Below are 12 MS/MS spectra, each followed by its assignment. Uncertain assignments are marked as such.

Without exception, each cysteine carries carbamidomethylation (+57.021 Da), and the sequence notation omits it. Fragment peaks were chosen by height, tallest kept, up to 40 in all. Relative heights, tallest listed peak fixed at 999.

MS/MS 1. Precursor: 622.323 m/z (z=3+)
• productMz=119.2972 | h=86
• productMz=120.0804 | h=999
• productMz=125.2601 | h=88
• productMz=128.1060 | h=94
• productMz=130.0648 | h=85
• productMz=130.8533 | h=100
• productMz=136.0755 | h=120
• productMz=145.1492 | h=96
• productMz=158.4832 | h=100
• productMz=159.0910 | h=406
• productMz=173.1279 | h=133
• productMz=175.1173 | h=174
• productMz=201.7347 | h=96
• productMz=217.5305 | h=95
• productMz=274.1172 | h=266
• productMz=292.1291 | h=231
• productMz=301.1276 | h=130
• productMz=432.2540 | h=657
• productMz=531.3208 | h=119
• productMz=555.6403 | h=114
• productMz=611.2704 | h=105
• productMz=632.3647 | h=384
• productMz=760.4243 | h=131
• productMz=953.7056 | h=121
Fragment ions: y1 +R (175.1173); y4 +VTG (432.2540); y5 +V (531.3208); y6 +T (632.3647); y7 +Q (760.4243); b3 +GSF (292.1291); b3-H2O (274.1172); internal-GGW (301.1276); immonium F (120.0804); immonium W (159.0910)
Match: GSFVETLGGWAQTVVTGR
Assignment confidence: highly likely, 90%
Alternative assignments: none
Calculated monoisotopic mass: 1863.9479 Da
Protein match: Acetyl-CoA carboxylase (DASC09_011690, A0AAV5QGQ6)

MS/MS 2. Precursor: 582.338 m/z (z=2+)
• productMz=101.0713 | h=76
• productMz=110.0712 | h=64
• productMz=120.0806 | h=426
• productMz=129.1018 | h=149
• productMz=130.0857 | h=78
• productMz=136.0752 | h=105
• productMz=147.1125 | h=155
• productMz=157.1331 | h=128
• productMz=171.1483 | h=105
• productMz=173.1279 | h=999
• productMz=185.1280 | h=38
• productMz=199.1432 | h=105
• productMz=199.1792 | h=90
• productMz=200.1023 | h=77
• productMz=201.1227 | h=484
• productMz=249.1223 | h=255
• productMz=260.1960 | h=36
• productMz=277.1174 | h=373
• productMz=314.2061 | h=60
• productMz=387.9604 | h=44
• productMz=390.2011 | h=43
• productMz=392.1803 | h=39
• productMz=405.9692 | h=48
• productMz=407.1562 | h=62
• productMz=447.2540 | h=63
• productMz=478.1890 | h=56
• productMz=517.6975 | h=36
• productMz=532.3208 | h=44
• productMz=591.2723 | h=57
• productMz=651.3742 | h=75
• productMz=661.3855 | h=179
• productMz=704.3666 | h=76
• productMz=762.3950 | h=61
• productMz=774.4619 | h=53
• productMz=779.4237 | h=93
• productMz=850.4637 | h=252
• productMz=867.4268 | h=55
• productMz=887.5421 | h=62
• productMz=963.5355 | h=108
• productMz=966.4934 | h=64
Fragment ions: y1 +K (147.1125); y2 +I (260.1960); y5 +YDI (651.3742); y6 +Q (779.4237); y7 +A (850.4637); b2 +SL (201.1227); b3 +L (314.2061); y1-H2O (129.1018); y1-NH3 (130.0857); y6-NH3 (762.3950); a2 (173.1279); internal-LA-CO (157.1331); internal-LA (185.1280); internal-AQ (200.1023); internal-YDI (392.1803); internal-QYD (407.1562); internal-AQYD (478.1890); immonium Q (101.0713); immonium Y (136.0752)
Match: SLLAQYDIIK
Assignment confidence: almost certain, 99%
Alternative assignments: none
Calculated monoisotopic mass: 1162.6598 Da
Protein match: Valine--tRNA ligase, mitochondrial (DASC09_010410, A0AAV5QGC9)

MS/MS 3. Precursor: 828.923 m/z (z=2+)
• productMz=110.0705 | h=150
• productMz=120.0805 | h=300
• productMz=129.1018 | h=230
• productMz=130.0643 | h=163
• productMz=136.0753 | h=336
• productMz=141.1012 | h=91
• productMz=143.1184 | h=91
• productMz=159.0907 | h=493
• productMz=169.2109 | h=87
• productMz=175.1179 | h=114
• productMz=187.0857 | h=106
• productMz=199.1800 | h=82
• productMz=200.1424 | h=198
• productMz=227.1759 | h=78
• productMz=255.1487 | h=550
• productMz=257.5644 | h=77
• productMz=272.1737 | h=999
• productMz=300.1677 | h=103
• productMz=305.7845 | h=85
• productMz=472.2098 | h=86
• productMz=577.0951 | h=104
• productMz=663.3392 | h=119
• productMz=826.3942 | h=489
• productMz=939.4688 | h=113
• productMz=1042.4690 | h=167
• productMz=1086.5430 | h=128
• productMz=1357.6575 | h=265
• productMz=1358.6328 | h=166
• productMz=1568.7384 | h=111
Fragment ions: y1 +R (175.1179); y6 (663.3392); y7 +Y (826.3942); y8 +L (939.4688); y9 +F (1086.5430); y12 +GDV (1357.6575); b2 +WI (300.1677); b4 +GD (472.2098); a2 (272.1737); immonium F (120.0805); immonium Y (136.0753); immonium W (159.0907)
Match: WIGDVFLYTTATNR
Assignment confidence: highly likely, 90%
Alternative assignments: none
Calculated monoisotopic mass: 1655.8308 Da
Protein match: Coatomer subunit beta' (DASC09_005770, A0AAV5QET5)

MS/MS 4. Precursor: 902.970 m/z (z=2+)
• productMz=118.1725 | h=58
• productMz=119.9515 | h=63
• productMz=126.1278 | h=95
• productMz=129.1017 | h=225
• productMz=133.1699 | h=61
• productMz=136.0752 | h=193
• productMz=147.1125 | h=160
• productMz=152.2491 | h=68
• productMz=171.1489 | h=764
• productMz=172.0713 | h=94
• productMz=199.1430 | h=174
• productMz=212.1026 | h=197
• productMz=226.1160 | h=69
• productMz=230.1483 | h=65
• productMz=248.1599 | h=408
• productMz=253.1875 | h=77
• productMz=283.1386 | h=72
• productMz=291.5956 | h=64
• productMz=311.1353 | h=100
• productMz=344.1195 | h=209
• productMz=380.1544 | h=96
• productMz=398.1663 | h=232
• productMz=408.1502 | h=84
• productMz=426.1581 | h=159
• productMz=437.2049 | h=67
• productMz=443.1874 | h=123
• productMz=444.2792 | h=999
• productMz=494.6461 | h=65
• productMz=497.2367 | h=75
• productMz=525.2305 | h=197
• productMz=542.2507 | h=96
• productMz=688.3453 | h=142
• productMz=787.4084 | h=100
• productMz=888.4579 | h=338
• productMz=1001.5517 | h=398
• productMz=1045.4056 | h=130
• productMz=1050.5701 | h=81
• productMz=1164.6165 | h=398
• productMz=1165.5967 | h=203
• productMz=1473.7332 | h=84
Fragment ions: y1 +K (147.1125); y2 +T (248.1599); y4 +PV (444.2792); y6 +ED (688.3453); y9 +VTI (1001.5517); y10 +Y (1164.6165); b2 +VV (199.1430); b6 (542.2507); y1-H2O (129.1017); y2-H2O (230.1483); y14-H2O (1473.7332); b6-NH3 (525.2305); a2 (171.1489); internal-GN (172.0713); internal-DGNG (344.1195); immonium Y (136.0752)
Match: VVDGNGVYVTIEDPVTK
Assignment confidence: almost certain, 99%
Alternative assignments: none
Calculated monoisotopic mass: 1803.9254 Da
Protein match: Aminotransferase (DASC09_048640, A0AAV5QS25)

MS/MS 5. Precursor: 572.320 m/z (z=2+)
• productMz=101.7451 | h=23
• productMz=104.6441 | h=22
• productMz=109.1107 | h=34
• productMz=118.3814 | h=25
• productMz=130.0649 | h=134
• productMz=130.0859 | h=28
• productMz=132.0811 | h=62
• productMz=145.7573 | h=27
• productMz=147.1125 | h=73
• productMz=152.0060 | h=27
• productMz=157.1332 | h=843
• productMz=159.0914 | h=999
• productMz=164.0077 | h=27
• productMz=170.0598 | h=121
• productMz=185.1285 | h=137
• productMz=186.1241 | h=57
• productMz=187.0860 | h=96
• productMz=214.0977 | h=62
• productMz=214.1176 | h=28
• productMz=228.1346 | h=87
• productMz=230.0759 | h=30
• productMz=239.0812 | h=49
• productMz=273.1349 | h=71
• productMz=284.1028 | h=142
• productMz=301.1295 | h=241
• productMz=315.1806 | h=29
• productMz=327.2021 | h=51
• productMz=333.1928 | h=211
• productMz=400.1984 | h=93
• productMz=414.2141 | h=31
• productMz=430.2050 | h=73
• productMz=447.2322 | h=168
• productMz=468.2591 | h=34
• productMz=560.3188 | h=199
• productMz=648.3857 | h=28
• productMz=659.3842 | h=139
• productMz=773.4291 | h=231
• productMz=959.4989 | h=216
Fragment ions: y1 +K (147.1125); y2 +W (333.1928); y3 +N (447.2322); y4 +I (560.3188); y5 +V (659.3842); y6 +N (773.4291); y7 +W (959.4989); b2 +AI (185.1285); y1-NH3 (130.0859); y2-H2O (315.1806); y3-NH3 (430.2050); a2 (157.1332); internal-NV-CO (186.1241); internal-NV (214.1176); internal-IN (228.1346); internal-WN-CO (273.1349); internal-WN (301.1295); internal-NVI (327.2021); internal-WNV (400.1984); internal-IWN (414.2141); immonium W (159.0914)
Match: AIWNVINWK
Assignment confidence: almost certain, 99%
Alternative assignments: none
Calculated monoisotopic mass: 1142.6237 Da
Protein match: Superoxide dismutase (DASC09_019920, A0AAV5QJ74)

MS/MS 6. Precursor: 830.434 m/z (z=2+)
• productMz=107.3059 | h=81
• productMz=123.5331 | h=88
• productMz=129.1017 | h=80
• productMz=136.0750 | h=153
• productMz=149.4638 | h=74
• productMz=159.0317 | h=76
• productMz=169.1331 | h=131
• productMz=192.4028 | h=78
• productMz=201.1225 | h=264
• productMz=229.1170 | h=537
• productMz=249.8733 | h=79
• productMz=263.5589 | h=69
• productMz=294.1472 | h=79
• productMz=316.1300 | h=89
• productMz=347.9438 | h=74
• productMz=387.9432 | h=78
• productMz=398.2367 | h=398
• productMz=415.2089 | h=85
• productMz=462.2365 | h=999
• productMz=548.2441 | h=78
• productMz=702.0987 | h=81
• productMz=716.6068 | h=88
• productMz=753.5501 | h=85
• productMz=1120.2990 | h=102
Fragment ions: y2 +M[+15.9949]K (294.1472); y4 +PA (462.2365); b2 +VE (229.1170); y1-H2O (129.1017); y4-CH4SO (398.2367); a2 (201.1225); internal-PAM[+15.9949] (316.1300)
Match: VELSGGNESIVIPAM[+15.9949]K
Assignment confidence: about even, 60%
Alternative assignments: none

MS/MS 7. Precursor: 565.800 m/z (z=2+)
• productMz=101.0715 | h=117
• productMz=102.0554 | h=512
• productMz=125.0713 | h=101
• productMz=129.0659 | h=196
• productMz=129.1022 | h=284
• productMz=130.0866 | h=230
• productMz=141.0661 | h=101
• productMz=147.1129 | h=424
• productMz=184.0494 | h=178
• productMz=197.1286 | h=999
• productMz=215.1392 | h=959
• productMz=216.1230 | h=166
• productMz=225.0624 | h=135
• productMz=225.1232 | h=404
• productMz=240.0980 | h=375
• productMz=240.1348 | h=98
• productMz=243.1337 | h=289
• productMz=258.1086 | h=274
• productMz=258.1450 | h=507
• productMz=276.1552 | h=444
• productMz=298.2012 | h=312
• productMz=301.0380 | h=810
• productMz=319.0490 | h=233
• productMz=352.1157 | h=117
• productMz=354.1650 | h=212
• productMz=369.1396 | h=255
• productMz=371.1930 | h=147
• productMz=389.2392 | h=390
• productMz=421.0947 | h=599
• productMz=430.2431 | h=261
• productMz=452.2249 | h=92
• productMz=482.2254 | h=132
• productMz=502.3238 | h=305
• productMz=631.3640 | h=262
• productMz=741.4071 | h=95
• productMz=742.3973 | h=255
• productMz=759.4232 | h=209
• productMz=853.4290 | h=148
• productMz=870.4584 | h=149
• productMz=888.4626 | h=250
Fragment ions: y1 +K (147.1129); y2 +E (276.1552); y3 +L (389.2392); y4 +L (502.3238); y5 +E (631.3640); y6 +Q (759.4232); y7 +E (888.4626); b2 +EL (243.1337); y1-H2O (129.1022); y1-NH3 (130.0866); y2-H2O (258.1450); y6-H2O (741.4071); y6-NH3 (742.3973); y7-H2O (870.4584); b2-H2O (225.1232); b3-H2O (354.1650); b4-H2O (482.2254); a1 (102.0554); a2 (215.1392); internal-EQ-H2O (240.0980); internal-EQ (258.1086); internal-LEQ (371.1930); immonium Q (101.0715)
Match: ELEQELLEK
Assignment confidence: almost certain, 99%
Alternative assignments: none
Calculated monoisotopic mass: 1129.5867 Da
Protein match: Tropomyosin (DASC09_036640, A0AAV5QNM2)

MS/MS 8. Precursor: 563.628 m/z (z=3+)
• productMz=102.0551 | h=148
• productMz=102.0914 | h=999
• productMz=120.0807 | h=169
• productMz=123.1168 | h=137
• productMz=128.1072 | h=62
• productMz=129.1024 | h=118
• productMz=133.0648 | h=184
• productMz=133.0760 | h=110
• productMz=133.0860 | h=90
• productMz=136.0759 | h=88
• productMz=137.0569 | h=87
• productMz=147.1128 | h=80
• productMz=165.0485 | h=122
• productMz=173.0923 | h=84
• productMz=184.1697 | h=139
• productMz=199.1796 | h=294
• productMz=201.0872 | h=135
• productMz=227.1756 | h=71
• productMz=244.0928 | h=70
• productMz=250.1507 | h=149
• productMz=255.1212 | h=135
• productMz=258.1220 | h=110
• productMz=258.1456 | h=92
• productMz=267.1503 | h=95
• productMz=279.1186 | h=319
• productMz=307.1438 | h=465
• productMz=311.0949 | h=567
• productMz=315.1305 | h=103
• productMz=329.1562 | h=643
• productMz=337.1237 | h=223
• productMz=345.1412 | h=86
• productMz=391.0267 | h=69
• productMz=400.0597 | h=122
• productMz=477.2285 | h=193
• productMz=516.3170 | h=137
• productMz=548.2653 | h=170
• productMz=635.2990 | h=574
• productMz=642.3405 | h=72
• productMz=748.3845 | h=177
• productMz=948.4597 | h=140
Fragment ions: y1 +K (147.1128); y4 +SNE (477.2285); y5 +A (548.2653); y6 +S (635.2990); y7 +L (748.3845); y9 +AE (948.4597); b2 +LL (227.1756); b6 (642.3405); y1-H2O (129.1024); y2-H2O (258.1456); a2 (199.1796); internal-DQA (315.1305); internal-TDQ (345.1412); immonium E (102.0551)
Match: LLTDQAVAELSASNEK
Assignment confidence: almost certain, 99%
Alternative assignments: none
Calculated monoisotopic mass: 1687.8628 Da
Protein match: Cbf1 protein (DASC09_037430, A0AAV5QQI4)

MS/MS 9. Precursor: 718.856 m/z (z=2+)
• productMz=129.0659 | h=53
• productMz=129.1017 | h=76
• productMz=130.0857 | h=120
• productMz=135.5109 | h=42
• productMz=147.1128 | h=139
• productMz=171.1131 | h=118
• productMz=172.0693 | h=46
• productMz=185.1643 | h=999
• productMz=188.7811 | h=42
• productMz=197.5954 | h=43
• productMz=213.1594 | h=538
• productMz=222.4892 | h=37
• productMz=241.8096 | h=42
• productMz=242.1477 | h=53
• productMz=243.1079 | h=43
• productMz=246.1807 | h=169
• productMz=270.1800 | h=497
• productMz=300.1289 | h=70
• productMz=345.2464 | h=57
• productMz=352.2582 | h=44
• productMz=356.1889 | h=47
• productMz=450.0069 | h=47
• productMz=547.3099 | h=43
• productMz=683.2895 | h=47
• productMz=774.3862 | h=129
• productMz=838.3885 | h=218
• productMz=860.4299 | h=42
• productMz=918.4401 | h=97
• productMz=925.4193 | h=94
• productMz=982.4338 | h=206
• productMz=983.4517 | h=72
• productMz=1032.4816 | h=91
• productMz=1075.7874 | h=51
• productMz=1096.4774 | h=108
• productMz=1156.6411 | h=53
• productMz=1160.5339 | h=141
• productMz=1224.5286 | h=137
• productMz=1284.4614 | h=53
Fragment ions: y1 +K (147.1128); y2 +V (246.1807); y3 +V (345.2464); y5 +SD (547.3099); y8 +GSM[+15.9949] (838.3885); y9 +S (925.4193); y10 +G (982.4338); y11 +N (1096.4774); y13 +GA (1224.5286); b2 +VL (213.1594); b3 +G (270.1800); y1-H2O (129.1017); y1-NH3 (130.0857); y10-CH4SO (918.4401); y11-CH4SO (1032.4816); a2 (185.1643); internal-GA (129.0659); internal-LG (171.1131); internal-NG (172.0693); internal-LGA (242.1477); internal-GAN (243.1079); internal-GANG (300.1289); internal-LGAN (356.1889)
Match: VLGANGSGSM[+15.9949]SDVVK
Assignment confidence: almost certain, 99%
Alternative assignments: none
Calculated monoisotopic mass: 1435.6977 Da
Protein match: Uncharacterized protein (DASC09_026390, A0AAV5QL13)

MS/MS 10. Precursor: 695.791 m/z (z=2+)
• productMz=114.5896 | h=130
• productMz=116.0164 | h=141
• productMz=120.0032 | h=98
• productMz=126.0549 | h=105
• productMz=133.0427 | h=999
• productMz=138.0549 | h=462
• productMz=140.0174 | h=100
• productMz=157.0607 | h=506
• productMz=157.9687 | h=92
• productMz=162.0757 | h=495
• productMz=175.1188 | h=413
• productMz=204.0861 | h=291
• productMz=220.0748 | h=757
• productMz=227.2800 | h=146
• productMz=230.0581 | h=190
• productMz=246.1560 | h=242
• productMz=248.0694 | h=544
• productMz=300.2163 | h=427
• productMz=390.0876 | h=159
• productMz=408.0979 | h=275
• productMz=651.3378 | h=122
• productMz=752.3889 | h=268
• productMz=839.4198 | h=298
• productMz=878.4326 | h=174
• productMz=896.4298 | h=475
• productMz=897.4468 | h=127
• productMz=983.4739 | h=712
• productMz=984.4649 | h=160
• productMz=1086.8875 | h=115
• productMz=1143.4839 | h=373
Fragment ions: y1 +R (175.1188); y2 +A (246.1560); y5 +YEI (651.3378); y6 +T (752.3889); y7 +S (839.4198); y8 +G (896.4298); y9 +S (983.4739); y10 +C (1143.4839); b2 +CS (248.0694); b3 +C (408.0979); y8-H2O (878.4326); b2-H2O (230.0581); b3-H2O (390.0876); a1 (133.0427); a2 (220.0748)
Match: CSCSGSTYEIAR
Assignment confidence: almost certain, 99%
Alternative assignments: none
Calculated monoisotopic mass: 1389.5653 Da
Protein match: Pyruvate carboxylase (DASC09_051060, A0AAV5QSU1)

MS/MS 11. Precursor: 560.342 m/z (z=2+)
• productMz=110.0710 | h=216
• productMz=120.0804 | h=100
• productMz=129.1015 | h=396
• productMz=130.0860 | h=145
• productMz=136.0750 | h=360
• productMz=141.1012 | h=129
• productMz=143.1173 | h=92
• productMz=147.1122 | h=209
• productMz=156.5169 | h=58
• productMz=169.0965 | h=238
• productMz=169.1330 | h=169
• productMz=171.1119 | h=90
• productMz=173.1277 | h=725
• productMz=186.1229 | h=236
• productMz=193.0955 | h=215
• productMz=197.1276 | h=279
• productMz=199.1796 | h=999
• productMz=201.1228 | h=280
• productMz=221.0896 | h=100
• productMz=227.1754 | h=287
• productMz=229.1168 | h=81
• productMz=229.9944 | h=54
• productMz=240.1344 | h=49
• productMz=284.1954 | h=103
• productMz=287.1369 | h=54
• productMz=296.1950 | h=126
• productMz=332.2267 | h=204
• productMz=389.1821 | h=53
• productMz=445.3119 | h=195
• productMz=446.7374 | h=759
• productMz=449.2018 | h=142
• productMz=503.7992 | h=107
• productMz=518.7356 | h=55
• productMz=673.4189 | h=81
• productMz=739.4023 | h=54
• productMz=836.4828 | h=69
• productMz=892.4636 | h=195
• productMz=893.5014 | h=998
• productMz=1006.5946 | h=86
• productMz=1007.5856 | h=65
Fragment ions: y1 +K (147.1122); y3 +GK (332.2267); y4 +I (445.3119); y6 +ID (673.4189); y7 +Y (836.4828); y8 +G (893.5014); y9 +L (1006.5946); y9++ (503.7992); b2 +IL (227.1754); b3 +G (284.1954); y1-H2O (129.1015); y1-NH3 (130.0860); a2 (199.1796); internal-LG-CO (143.1173); internal-LG (171.1119); internal-GK (186.1229); internal-GY-CO (193.0955); internal-ID-CO (201.1228); internal-GY (221.0896); internal-ID (229.1168); internal-GYID (449.2018); immonium Y (136.0750)
Match: ILGYIDIGKK
Assignment confidence: almost certain, 99%
Alternative assignments: none
Calculated monoisotopic mass: 1118.6699 Da
Protein match: Aldehyde dehydrogenase 5, mitochondrial (DASC09_036440, A0AAV5QNR9)

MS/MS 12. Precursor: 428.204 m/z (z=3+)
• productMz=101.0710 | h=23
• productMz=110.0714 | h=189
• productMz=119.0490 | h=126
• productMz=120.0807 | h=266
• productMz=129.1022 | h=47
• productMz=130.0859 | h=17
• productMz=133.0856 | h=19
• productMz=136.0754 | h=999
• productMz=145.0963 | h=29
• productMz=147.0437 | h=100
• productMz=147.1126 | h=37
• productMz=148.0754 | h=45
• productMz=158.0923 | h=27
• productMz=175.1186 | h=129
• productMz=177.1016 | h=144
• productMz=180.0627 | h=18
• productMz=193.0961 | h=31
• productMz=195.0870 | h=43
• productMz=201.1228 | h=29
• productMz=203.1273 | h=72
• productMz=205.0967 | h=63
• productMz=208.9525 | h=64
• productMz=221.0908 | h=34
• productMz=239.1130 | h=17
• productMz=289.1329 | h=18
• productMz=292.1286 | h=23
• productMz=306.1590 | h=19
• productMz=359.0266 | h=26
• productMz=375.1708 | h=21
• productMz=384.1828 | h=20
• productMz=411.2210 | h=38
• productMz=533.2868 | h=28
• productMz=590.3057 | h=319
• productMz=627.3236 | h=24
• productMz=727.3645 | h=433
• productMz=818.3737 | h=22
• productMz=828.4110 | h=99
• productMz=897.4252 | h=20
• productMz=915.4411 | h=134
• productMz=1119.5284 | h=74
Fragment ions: y1 +R (175.1186); y2 +M (306.1590); y4 +NL (533.2868); y5 +G (590.3057); y6 +H (727.3645); y7 +T (828.4110); y8 +S (915.4411); y10 +GF (1119.5284); b2 +YG (221.0908); y1-NH3 (158.0923); y2-NH3 (289.1329); y8-H2O (897.4252); a2 (193.0961); internal-GF-CO (177.1016); internal-HG (195.0870); internal-GF (205.0967); internal-TH (239.1130); internal-GFS (292.1286); immonium H (110.0714); immonium F (120.0807); immonium Y (136.0754)
Match: YGFSTHGNLMR
Assignment confidence: almost certain, 99%
Alternative assignments: none
Calculated monoisotopic mass: 1281.5924 Da
Protein match: Alpha-mannosidase (DASC09_052720, A0AAV5QSU6)

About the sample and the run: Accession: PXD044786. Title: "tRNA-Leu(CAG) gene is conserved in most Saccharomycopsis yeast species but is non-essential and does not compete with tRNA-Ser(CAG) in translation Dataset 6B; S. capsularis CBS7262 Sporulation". Sample: Saccharomycopsis capsularis. The proteins had been digested by trypsin. The data come from Q Exactive. Where isotope peaks gave a fragment's charge, it was converted to its singly charged m/z.